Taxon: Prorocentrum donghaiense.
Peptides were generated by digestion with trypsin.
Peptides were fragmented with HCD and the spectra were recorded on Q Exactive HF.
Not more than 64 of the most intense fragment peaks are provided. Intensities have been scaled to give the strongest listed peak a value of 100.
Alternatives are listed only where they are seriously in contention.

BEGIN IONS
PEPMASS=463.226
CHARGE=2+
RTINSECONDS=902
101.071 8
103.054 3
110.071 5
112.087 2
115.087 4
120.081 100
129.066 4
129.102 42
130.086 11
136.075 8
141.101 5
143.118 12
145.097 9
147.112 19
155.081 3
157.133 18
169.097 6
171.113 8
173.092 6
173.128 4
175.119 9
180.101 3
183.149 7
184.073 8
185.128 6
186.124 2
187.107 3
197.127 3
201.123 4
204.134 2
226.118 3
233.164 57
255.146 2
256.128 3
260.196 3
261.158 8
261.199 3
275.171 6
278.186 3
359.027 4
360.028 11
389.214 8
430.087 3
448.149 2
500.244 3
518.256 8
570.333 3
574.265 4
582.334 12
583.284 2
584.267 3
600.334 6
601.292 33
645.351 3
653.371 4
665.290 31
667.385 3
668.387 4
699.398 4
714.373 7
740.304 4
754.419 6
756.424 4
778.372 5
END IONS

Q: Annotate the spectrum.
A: 147.112 y1; 275.171 y3; 389.214 y4; 518.256 y5; 665.290 y6; 778.372 y7; 261.158 b2; 129.102 y1-H2O; 130.086 y1-NH3; 201.123 y2-NH3; 500.244 y5-H2O; 601.292 y6-CH4SO; 714.373 y7-CH4SO; 233.164 a2; 101.071 int. GA-CO; 129.066 int. GA; 448.149 int. M[Oxidation]ENG; 120.081 imm(F)

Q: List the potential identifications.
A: FIM[Oxidation]ENGAK [confident, 98%]

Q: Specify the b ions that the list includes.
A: b2.